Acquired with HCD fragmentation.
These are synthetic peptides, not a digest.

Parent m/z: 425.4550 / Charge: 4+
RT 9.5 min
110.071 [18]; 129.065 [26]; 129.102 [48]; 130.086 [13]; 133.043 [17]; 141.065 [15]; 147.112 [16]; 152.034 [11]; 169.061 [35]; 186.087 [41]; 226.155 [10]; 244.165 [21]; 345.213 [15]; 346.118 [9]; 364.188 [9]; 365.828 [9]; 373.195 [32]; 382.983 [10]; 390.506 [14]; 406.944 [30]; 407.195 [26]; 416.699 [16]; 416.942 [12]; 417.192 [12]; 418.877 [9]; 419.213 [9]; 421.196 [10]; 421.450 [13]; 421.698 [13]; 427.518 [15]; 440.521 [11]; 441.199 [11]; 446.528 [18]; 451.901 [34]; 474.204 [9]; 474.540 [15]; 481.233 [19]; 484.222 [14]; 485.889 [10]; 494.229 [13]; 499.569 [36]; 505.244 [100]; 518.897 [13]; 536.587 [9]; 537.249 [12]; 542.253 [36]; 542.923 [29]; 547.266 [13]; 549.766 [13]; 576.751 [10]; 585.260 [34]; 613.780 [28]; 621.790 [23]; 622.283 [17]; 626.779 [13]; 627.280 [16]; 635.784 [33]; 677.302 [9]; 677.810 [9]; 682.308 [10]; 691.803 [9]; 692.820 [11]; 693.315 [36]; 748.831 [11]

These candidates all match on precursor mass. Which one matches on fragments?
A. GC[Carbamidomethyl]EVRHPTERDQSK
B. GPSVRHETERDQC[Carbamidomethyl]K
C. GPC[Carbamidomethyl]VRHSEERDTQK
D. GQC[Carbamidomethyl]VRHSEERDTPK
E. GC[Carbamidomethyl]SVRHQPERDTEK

Which one? D, GQC[Carbamidomethyl]VRHSEERDTPK.

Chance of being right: 99%
Matched peaks: 147.112: y1; 244.165: y2; 345.213: y3; 373.195: y6^2+; 481.233: y8^2+; 549.766: y9^2+; 418.877: y10^3+; 451.901: y11^3+; 505.244: y12^3+; 186.087: b2; 346.118: b3; 485.889: b12^3+; 129.102: y1-H2O; 130.086: y1-NH3; 226.155: y2-H2O; 364.188: y6-H2O^2+; 169.061: b2-NH3; 421.196: parent-NH3^4+; 110.071: imm. H; 133.043: imm. C(cam); 419.213: y10^3+ 13C; 421.450: parent-NH3^4+ 13C; 421.698: parent-NH3^4+ 13C2